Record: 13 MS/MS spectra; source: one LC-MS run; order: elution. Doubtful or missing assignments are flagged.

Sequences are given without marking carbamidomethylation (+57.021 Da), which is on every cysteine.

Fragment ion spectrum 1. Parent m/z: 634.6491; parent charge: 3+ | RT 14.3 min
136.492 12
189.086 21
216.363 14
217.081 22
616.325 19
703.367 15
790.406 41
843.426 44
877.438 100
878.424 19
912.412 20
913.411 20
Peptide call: SEDQRPQAISSSSERPK
Confidence: probable
Modifications: none; Elemental formula: C76H128N26O31; Mass error: +0.8 ppm
Ions assigned:
136.492 12 none
189.086 21 a2
216.363 14 none
217.081 22 b2
616.325 19 none
703.367 15 y6
790.406 41 y7
843.426 44 y15++
877.438 100 y8
878.424 19 b16++
912.412 20 b8
913.411 20 b8 iso1

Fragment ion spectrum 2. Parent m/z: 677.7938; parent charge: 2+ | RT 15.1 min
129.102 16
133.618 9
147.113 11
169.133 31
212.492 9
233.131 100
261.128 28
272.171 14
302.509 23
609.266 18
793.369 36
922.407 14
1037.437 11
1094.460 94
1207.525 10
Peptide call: M[Oxidation]LGDESGNSEATK
Confidence: confident
Modifications: oxidation on M1; Elemental formula: C52H87N15O25S; Mass error: +0.9 ppm
Ions assigned:
129.102 16 y1-H2O
133.618 9 none
147.113 11 y1
169.133 31 none
212.492 9 none
233.131 100 a2
261.128 28 b2
272.171 14 none
302.509 23 none
609.266 18 none
793.369 36 y8
922.407 14 y9
1037.437 11 y10
1094.460 94 y11
1207.525 10 none

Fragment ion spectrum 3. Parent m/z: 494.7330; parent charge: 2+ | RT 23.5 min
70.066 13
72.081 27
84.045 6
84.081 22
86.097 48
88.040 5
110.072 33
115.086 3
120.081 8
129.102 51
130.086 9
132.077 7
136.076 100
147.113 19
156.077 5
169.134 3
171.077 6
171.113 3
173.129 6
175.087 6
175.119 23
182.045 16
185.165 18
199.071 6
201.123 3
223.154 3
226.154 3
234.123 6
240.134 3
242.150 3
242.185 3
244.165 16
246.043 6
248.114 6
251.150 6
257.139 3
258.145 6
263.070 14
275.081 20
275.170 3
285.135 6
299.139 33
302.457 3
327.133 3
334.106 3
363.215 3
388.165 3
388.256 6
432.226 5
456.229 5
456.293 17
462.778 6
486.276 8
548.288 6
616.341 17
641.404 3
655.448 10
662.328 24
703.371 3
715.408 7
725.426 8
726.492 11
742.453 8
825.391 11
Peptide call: YYNCLQK
Confidence: confident
Modifications: only the fixed ones; Elemental formula: C44H65N11O13S; Mass error: +3.1 ppm
Ions assigned:
70.066 13 none
72.081 27 none
84.045 6 immonium Q-NH3
84.081 22 immonium K-NH3
86.097 48 immonium L/I
88.040 5 none
110.072 33 none
115.086 3 none
120.081 8 none
129.102 51 y1-H2O
130.086 9 y1-NH3
132.077 7 none
136.076 100 immonium Y
147.113 19 y1
156.077 5 none
169.134 3 none
171.077 6 none
171.113 3 none
173.129 6 none
175.087 6 none
175.119 23 none
182.045 16 none
185.165 18 none
199.071 6 none
201.123 3 none
223.154 3 none
226.154 3 none
234.123 6 none
240.134 3 none
242.150 3 none
242.185 3 none
244.165 16 none
246.043 6 none
248.114 6 none
251.150 6 none
257.139 3 none
258.145 6 y2-NH3
263.070 14 none
275.081 20 none
275.170 3 y2
285.135 6 none
299.139 33 a2
302.457 3 none
327.133 3 b2
334.106 3 none
363.215 3 none
388.165 3 int NCL
388.256 6 y3
432.226 5 none
456.229 5 none
456.293 17 none
462.778 6 none
486.276 8 none
548.288 6 y4
616.341 17 none
641.404 3 none
655.448 10 none
662.328 24 y5
703.371 3 none
715.408 7 none
725.426 8 none
726.492 11 none
742.453 8 none
825.391 11 y6

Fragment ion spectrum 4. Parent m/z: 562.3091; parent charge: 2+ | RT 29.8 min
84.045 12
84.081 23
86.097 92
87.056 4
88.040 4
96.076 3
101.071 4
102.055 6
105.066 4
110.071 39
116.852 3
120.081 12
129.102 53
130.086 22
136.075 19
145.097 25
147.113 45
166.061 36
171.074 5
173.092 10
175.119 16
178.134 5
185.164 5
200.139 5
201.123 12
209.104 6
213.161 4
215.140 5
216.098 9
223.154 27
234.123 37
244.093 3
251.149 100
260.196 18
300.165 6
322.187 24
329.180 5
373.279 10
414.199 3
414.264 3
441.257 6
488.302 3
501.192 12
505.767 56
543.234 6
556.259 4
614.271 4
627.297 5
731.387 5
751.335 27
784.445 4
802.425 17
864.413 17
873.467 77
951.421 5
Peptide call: LHAADQDILK
Confidence: confident
Modifications: none; Elemental formula: C49H82N14O16; Mass error: +0.3 ppm
Ions assigned:
84.045 12 immonium Q-NH3
84.081 23 immonium K-NH3
86.097 92 immonium L/I
87.056 4 none
88.040 4 immonium D
96.076 3 none
101.071 4 immonium Q
102.055 6 none
105.066 4 none
110.071 39 immonium H
116.852 3 none
120.081 12 none
129.102 53 y1-H2O
130.086 22 y1-NH3
136.075 19 none
145.097 25 none
147.113 45 y1
166.061 36 none
171.074 5 none
173.092 10 none
175.119 16 none
178.134 5 none
185.164 5 none
200.139 5 none
201.123 12 none
209.104 6 int HA
213.161 4 none
215.140 5 none
216.098 9 int DQ-CO
223.154 27 a2
234.123 37 none
244.093 3 int DQ
251.149 100 b2
260.196 18 y2
300.165 6 none
322.187 24 b3
329.180 5 none
373.279 10 y3
414.199 3 none
414.264 3 none
441.257 6 none
488.302 3 y4
501.192 12 none
505.767 56 y9++
543.234 6 none
556.259 4 none
614.271 4 none
627.297 5 none
731.387 5 y6
751.335 27 b7
784.445 4 none
802.425 17 y7
864.413 17 b8
873.467 77 y8
951.421 5 none

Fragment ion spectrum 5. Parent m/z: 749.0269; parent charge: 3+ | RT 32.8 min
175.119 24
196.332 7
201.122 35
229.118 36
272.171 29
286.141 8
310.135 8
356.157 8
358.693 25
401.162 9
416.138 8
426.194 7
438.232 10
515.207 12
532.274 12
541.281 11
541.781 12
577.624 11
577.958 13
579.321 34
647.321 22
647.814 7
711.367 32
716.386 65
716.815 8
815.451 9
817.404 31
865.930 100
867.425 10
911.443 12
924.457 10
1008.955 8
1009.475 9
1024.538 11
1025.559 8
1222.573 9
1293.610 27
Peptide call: VEGDNPPDKPDEHVHGIFSR
Confidence: confident
Modifications: none; Elemental formula: C97H145N29O33; Mass error: +1.3 ppm
Ions assigned:
175.119 24 y1
196.332 7 none
201.122 35 a2
229.118 36 b2
272.171 29 none
286.141 8 b3
310.135 8 none
356.157 8 none
358.693 25 y6++
401.162 9 b4
416.138 8 int EGDN
426.194 7 none
438.232 10 int PPDK
515.207 12 b5
532.274 12 y9-H2O++
541.281 11 y9++
541.781 12 y9++ iso1
577.624 11 none
577.958 13 none
579.321 34 y5
647.321 22 y11++
647.814 7 none
711.367 32 y12++
716.386 65 y6
716.815 8 none
815.451 9 y7
817.404 31 y14++
865.930 100 y15++
867.425 10 none
911.443 12 none
924.457 10 none
1008.955 8 none
1009.475 9 none
1024.538 11 none
1025.559 8 none
1222.573 9 none
1293.610 27 y11

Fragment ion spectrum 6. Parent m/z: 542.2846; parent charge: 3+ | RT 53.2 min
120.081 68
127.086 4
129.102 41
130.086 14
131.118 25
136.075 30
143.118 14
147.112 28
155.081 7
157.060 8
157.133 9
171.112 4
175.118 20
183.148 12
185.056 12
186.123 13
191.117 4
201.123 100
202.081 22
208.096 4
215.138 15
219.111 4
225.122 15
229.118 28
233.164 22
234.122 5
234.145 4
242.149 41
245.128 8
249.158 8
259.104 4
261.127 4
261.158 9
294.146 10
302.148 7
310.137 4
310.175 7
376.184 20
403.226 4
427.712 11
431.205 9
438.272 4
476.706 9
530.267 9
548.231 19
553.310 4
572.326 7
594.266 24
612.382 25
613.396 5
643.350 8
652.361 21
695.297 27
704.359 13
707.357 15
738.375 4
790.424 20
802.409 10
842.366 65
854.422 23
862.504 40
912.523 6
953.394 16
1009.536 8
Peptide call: SNGPFIM[Oxidation]PIVDKYK
Confidence: confident
Modifications: oxidation on M7; Elemental formula: C75H117N17O21S; Mass error: -0.7 ppm
Ions assigned:
120.081 68 immonium F
127.086 4 none
129.102 41 y1-H2O
130.086 14 y1-NH3
131.118 25 none
136.075 30 immonium Y
143.118 14 none
147.112 28 y1
155.081 7 none
157.060 8 none
157.133 9 none
171.112 4 none
175.118 20 none
183.148 12 none
185.056 12 b2-NH3
186.123 13 none
191.117 4 none
201.123 100 none
202.081 22 b2
208.096 4 none
215.138 15 none
219.111 4 none
225.122 15 none
229.118 28 none
233.164 22 none
234.122 5 none
234.145 4 none
242.149 41 none
245.128 8 none
249.158 8 none
259.104 4 b3
261.127 4 none
261.158 9 none
294.146 10 none
302.148 7 int GPF
310.137 4 none
310.175 7 y2
376.184 20 none
403.226 4 none
427.712 11 none
431.205 9 none
438.272 4 y3
476.706 9 none
530.267 9 none
548.231 19 none
553.310 4 none
572.326 7 none
594.266 24 none
612.382 25 none
613.396 5 none
643.350 8 none
652.361 21 y5
695.297 27 none
704.359 13 none
707.357 15 none
738.375 4 none
790.424 20 none
802.409 10 none
842.366 65 none
854.422 23 none
862.504 40 y7
912.523 6 none
953.394 16 none
1009.536 8 y8
Apparently also in the isolation window: LQFFGDNDK (2+, m/z 542.26): b2 at 242.149; y3 at 376.184; y5 at 548.231; y6 at 695.297; y7 at 842.366

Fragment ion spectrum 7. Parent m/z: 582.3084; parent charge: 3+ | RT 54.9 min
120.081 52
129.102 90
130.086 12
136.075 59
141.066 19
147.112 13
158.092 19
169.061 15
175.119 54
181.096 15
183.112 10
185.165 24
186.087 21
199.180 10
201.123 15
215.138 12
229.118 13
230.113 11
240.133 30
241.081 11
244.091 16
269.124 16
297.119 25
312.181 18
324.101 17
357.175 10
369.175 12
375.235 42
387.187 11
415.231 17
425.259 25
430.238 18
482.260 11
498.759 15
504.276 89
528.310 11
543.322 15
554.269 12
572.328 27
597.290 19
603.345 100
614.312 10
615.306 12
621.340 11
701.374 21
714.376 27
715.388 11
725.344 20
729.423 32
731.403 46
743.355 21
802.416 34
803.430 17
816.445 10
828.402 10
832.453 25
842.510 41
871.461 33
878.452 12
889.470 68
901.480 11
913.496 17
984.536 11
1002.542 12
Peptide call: EKELDQLGTQVESLR
Confidence: confident
Modifications: none; Elemental formula: C73H125N21O28; Mass error: +1.8 ppm
Ions assigned:
120.081 52 none
129.102 90 none
130.086 12 none
136.075 59 none
141.066 19 none
147.112 13 none
158.092 19 y1-NH3
169.061 15 none
175.119 54 y1
181.096 15 none
183.112 10 int SL-H2O
185.165 24 none
186.087 21 none
199.180 10 none
201.123 15 int SL
215.138 12 none
229.118 13 int LD
230.113 11 int TQ
240.133 30 b2-H2O
241.081 11 none
244.091 16 int DQ
269.124 16 none
297.119 25 none
312.181 18 none
324.101 17 none
357.175 10 int LDQ
369.175 12 b3-H2O
375.235 42 y3
387.187 11 b3
415.231 17 none
425.259 25 none
430.238 18 none
482.260 11 b4-H2O
498.759 15 none
504.276 89 y4
528.310 11 none
543.322 15 none
554.269 12 none
572.328 27 none
597.290 19 b5-H2O
603.345 100 y5
614.312 10 none
615.306 12 none
621.340 11 none
701.374 21 none
714.376 27 y6-NH3
715.388 11 none
725.344 20 b6-H2O
729.423 32 none
731.403 46 y6
743.355 21 b6
802.416 34 none
803.430 17 none
816.445 10 none
828.402 10 none
832.453 25 y7
842.510 41 none
871.461 33 y8-H2O
878.452 12 none
889.470 68 y8
901.480 11 none
913.496 17 none
984.536 11 none
1002.542 12 none

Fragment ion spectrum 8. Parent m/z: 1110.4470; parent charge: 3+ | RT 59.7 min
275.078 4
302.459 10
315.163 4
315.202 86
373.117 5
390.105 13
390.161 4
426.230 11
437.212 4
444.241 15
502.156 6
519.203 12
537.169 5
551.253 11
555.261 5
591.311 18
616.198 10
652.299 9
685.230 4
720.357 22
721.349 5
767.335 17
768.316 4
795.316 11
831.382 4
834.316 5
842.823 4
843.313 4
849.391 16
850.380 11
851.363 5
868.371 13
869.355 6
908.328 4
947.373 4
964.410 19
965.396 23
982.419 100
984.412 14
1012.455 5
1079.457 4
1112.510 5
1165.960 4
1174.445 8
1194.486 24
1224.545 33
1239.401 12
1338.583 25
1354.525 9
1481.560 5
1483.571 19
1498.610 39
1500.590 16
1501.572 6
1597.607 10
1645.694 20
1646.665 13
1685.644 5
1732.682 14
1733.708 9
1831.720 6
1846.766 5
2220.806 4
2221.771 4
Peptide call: LGEHNTDTNPDCENSFCNDPYEEFEPAK
Confidence: confident
Modifications: only the fixed ones; Elemental formula: C139H197N37O55S2; Mass error: -0.2 ppm
Ions assigned:
275.078 4 int CN
302.459 10 none
315.163 4 none
315.202 86 y3
373.117 5 int PDC
390.105 13 int CND
390.161 4 int PYE
426.230 11 y4-H2O
437.212 4 b4
444.241 15 y4
502.156 6 int PDCE
519.203 12 int PYEE
537.169 5 none
551.253 11 b5
555.261 5 y9++
591.311 18 y5
616.198 10 int PDCEN
652.299 9 b6
685.230 4 none
720.357 22 y6
721.349 5 none
767.335 17 b7
768.316 4 none
795.316 11 int PYEEFE
831.382 4 y7-H2O
834.316 5 b15-NH3++
842.823 4 b15++
843.313 4 none
849.391 16 y7
850.380 11 b8-H2O
851.363 5 b8-NH3
868.371 13 b8
869.355 6 none
908.328 4 none
947.373 4 none
964.410 19 b9-H2O
965.396 23 b9-NH3
982.419 100 b9
984.412 14 none
1012.455 5 y8
1079.457 4 b10
1112.510 5 none
1165.960 4 y19-NH3++
1174.445 8 y19++
1194.486 24 b11
1224.545 33 y10
1239.401 12 none
1338.583 25 y11
1354.525 9 b12
1481.560 5 y12-NH3
1483.571 19 b13
1498.610 39 y12
1500.590 16 none
1501.572 6 none
1597.607 10 b14
1645.694 20 y13
1646.665 13 none
1685.644 5 none
1732.682 14 y14
1733.708 9 none
1831.720 6 b16
1846.766 5 y15
2220.806 4 b19
2221.771 4 none

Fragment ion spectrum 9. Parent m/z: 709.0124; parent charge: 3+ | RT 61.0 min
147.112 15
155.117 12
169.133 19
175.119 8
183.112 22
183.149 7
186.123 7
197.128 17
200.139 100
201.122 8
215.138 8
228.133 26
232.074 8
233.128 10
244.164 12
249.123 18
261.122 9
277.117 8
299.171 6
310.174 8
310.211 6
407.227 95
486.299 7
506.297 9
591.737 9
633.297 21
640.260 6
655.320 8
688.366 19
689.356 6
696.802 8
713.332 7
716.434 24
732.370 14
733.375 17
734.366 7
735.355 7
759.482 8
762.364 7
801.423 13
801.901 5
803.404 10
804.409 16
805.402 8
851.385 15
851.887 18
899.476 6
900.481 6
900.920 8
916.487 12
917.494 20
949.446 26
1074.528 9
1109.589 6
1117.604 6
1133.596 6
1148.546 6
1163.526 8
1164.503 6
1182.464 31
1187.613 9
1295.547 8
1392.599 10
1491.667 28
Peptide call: NIPVLQCHGDCDPIVPYK
Confidence: confident
Modifications: only the fixed ones; Elemental formula: C93H145N25O28S2; Mass error: +1.0 ppm
Ions assigned:
147.112 15 y1
155.117 12 none
169.133 19 none
175.119 8 none
183.112 22 none
183.149 7 none
186.123 7 none
197.128 17 none
200.139 100 a2
201.122 8 none
215.138 8 none
228.133 26 b2
232.074 8 none
233.128 10 none
244.164 12 none
249.123 18 none
261.122 9 none
277.117 8 none
299.171 6 none
310.174 8 y2
310.211 6 int IPV
407.227 95 y3
486.299 7 none
506.297 9 y4
591.737 9 none
633.297 21 y16+++
640.260 6 none
655.320 8 none
688.366 19 none
689.356 6 none
696.802 8 none
713.332 7 none
716.434 24 y6
732.370 14 none
733.375 17 none
734.366 7 none
735.355 7 int PVLQCH
759.482 8 none
762.364 7 none
801.423 13 none
801.901 5 none
803.404 10 none
804.409 16 none
805.402 8 none
851.385 15 y14++
851.887 18 y14++ iso1
899.476 6 none
900.481 6 none
900.920 8 y15++
916.487 12 none
917.494 20 none
949.446 26 y16++
1074.528 9 none
1109.589 6 none
1117.604 6 none
1133.596 6 none
1148.546 6 none
1163.526 8 y10
1164.503 6 none
1182.464 31 none
1187.613 9 none
1295.547 8 none
1392.599 10 none
1491.667 28 none

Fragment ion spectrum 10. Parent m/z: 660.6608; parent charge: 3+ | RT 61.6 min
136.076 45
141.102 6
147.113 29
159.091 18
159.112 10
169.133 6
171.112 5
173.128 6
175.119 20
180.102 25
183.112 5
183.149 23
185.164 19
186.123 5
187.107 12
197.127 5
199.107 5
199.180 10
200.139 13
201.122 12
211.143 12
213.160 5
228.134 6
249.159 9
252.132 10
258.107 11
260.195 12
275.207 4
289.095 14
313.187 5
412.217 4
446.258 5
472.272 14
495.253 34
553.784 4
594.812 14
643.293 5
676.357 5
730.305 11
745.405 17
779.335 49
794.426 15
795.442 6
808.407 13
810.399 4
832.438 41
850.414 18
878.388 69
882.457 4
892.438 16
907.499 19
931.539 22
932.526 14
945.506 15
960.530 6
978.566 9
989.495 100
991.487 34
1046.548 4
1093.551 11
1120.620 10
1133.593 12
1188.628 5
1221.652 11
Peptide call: KQEYDDVIPLCTEELK
Confidence: probable
Modifications: only the fixed ones; Elemental formula: C86H138N20O31S; Mass error: +2.4 ppm
Ions assigned:
136.076 45 immonium Y
141.102 6 none
147.113 29 y1
159.091 18 none
159.112 10 none
169.133 6 none
171.112 5 none
173.128 6 none
175.119 20 none
180.102 25 none
183.112 5 none
183.149 23 none
185.164 19 none
186.123 5 none
187.107 12 none
197.127 5 none
199.107 5 none
199.180 10 none
200.139 13 none
201.122 12 none
211.143 12 none
213.160 5 none
228.134 6 none
249.159 9 none
252.132 10 none
258.107 11 none
260.195 12 y2
275.207 4 none
289.095 14 none
313.187 5 none
412.217 4 none
446.258 5 none
472.272 14 none
495.253 34 y8++
553.784 4 none
594.812 14 none
643.293 5 none
676.357 5 none
730.305 11 int PLCTEE
745.405 17 none
779.335 49 b6
794.426 15 none
795.442 6 none
808.407 13 none
810.399 4 none
832.438 41 none
850.414 18 none
878.388 69 b7
882.457 4 none
892.438 16 y7
907.499 19 none
931.539 22 none
932.526 14 none
945.506 15 none
960.530 6 none
978.566 9 none
989.495 100 y8
991.487 34 b8
1046.548 4 none
1093.551 11 none
1120.620 10 none
1133.593 12 none
1188.628 5 none
1221.652 11 none

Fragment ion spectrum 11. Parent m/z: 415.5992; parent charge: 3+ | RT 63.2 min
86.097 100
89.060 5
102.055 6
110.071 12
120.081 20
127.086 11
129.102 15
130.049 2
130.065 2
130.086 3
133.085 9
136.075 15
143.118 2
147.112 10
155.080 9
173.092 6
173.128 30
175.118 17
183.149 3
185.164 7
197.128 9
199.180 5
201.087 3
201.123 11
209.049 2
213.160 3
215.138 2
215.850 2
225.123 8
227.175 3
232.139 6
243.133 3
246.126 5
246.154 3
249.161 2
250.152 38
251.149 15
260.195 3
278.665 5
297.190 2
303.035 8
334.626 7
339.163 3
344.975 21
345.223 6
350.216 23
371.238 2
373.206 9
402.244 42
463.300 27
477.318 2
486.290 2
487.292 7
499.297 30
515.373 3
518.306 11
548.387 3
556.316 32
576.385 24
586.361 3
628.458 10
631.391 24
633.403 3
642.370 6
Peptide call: LHVILIGPGLGR
Confidence: confident
Modifications: none; Elemental formula: C58H101N17O13; Mass error: -0.6 ppm
Ions assigned:
86.097 100 immonium L/I
89.060 5 none
102.055 6 none
110.071 12 immonium H
120.081 20 none
127.086 11 int GP-CO
129.102 15 none
130.049 2 none
130.065 2 none
130.086 3 none
133.085 9 none
136.075 15 none
143.118 2 none
147.112 10 none
155.080 9 int GP
173.092 6 none
173.128 30 none
175.118 17 y1
183.149 3 none
185.164 7 int VI-CO
197.128 9 none
199.180 5 int IL-CO
201.087 3 none
201.123 11 none
209.049 2 none
213.160 3 int VI
215.138 2 none
215.850 2 none
225.123 8 none
227.175 3 int IL
232.139 6 y2
243.133 3 none
246.126 5 none
246.154 3 none
249.161 2 none
250.152 38 y5++
251.149 15 b2
260.195 3 none
278.665 5 y6++
297.190 2 none
303.035 8 none
334.626 7 none
339.163 3 none
344.975 21 none
345.223 6 y3
350.216 23 b3
371.238 2 none
373.206 9 none
402.244 42 y4
463.300 27 b4
477.318 2 none
486.290 2 none
487.292 7 none
499.297 30 y5
515.373 3 none
518.306 11 none
548.387 3 a5
556.316 32 y6
576.385 24 b5
586.361 3 none
628.458 10 none
631.391 24 none
633.403 3 none
642.370 6 none

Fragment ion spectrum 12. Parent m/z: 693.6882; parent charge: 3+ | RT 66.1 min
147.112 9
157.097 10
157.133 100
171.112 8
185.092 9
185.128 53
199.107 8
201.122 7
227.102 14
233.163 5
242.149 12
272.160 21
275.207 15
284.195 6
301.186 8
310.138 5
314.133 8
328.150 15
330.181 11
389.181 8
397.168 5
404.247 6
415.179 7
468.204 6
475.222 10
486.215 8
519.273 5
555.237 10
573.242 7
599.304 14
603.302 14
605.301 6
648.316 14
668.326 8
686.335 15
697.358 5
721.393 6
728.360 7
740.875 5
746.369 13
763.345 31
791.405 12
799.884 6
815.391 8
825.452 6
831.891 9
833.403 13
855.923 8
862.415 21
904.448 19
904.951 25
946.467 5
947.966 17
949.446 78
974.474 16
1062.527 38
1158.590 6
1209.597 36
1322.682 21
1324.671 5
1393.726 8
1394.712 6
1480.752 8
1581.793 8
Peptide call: AISPETSALFISVDEDEKK
Confidence: confident
Modifications: none; Elemental formula: C91H147N21O34; Mass error: +0.4 ppm
Ions assigned:
147.112 9 y1
157.097 10 int SP-CO
157.133 100 a2
171.112 8 none
185.092 9 int SP
185.128 53 b2
199.107 8 int PE-CO
201.122 7 int IS
227.102 14 int PE
233.163 5 none
242.149 12 none
272.160 21 b3
275.207 15 y2
284.195 6 none
301.186 8 none
310.138 5 int PET-H2O
314.133 8 int SPE
328.150 15 int PET
330.181 11 none
389.181 8 none
397.168 5 none
404.247 6 y3
415.179 7 int SPET
468.204 6 none
475.222 10 y8++
486.215 8 int PETSA
519.273 5 y4
555.237 10 none
573.242 7 none
599.304 14 b6
603.302 14 y16+++
605.301 6 y10++
648.316 14 y5
668.326 8 b7-H2O
686.335 15 b7
697.358 5 y12++
721.393 6 none
728.360 7 none
740.875 5 y13++
746.369 13 none
763.345 31 y6
791.405 12 y14++
799.884 6 none
815.391 8 none
825.452 6 none
831.891 9 none
833.403 13 none
855.923 8 y15++
862.415 21 y7
904.448 19 y16++
904.951 25 y16++ iso1
946.467 5 none
947.966 17 y17++
949.446 78 y8
974.474 16 none
1062.527 38 y9
1158.590 6 none
1209.597 36 y10
1322.682 21 y11
1324.671 5 none
1393.726 8 y12
1394.712 6 none
1480.752 8 y13
1581.793 8 y14

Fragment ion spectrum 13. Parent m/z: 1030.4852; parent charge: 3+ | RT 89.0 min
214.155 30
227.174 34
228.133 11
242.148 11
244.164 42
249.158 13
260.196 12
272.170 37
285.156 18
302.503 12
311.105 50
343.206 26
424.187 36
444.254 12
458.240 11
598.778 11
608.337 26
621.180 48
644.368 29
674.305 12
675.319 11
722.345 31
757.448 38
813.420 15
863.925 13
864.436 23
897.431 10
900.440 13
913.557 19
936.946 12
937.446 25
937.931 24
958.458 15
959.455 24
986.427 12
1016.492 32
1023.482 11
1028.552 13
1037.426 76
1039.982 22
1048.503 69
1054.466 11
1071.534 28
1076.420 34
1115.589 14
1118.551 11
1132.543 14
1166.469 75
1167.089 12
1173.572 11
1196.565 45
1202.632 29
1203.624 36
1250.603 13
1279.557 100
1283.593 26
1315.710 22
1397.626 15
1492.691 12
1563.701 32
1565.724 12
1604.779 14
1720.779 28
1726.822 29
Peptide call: [Gln->pyro-Glu]-QISFYTPEGLNYLGNIIEGNCDSFNIK
Confidence: possible
Alternative assignments: PKSSESEEGLNAKEENATLEQAYDNHAK (unlikely)
Ions assigned (best match):
214.155 30 none
227.174 34 none
228.133 11 none
242.148 11 none
244.164 42 none
249.158 13 none
260.196 12 y2
272.170 37 none
285.156 18 int GLN
302.503 12 none
311.105 50 none
343.206 26 none
424.187 36 none
444.254 12 none
458.240 11 none
598.778 11 none
608.337 26 y5
621.180 48 none
644.368 29 none
674.305 12 none
675.319 11 none
722.345 31 none
757.448 38 none
813.420 15 none
863.925 13 none
864.436 23 none
897.431 10 none
900.440 13 none
913.557 19 none
936.946 12 none
937.446 25 none
937.931 24 none
958.458 15 none
959.455 24 none
986.427 12 none
1016.492 32 none
1023.482 11 none
1028.552 13 none
1037.426 76 y9-NH3
1039.982 22 none
1048.503 69 none
1054.466 11 y9
1071.534 28 none
1076.420 34 none
1115.589 14 none
1118.551 11 none
1132.543 14 none
1166.469 75 y10-NH3
1167.089 12 none
1173.572 11 none
1196.565 45 none
1202.632 29 none
1203.624 36 none
1250.603 13 none
1279.557 100 y11-NH3
1283.593 26 none
1315.710 22 none
1397.626 15 none
1492.691 12 b13-NH3
1563.701 32 y14-NH3
1565.724 12 none
1604.779 14 none
1720.779 28 none
1726.822 29 none

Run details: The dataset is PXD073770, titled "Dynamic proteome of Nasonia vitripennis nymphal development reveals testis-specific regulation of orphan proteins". Sample organism: Nasonia vitripennis. Proteolysis: trypsin. Source instrument: Q Exactive HF.